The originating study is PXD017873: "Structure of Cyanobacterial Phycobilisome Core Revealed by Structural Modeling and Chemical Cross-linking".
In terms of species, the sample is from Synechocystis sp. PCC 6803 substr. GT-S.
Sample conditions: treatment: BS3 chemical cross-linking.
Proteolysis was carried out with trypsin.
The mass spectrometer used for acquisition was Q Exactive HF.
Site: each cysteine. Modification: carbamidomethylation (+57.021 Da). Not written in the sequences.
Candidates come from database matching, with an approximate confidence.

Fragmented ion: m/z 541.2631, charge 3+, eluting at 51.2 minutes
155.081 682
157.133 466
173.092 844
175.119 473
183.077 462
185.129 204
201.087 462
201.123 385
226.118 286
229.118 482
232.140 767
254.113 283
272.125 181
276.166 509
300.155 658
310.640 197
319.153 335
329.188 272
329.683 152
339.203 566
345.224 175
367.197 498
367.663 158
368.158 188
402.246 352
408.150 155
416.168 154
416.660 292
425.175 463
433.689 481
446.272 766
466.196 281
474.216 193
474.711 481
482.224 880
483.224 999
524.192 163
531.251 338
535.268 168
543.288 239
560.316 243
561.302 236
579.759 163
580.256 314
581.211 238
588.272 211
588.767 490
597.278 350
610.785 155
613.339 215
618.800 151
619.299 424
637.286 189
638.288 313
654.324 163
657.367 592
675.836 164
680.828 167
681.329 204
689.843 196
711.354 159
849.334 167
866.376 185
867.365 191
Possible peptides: no confident match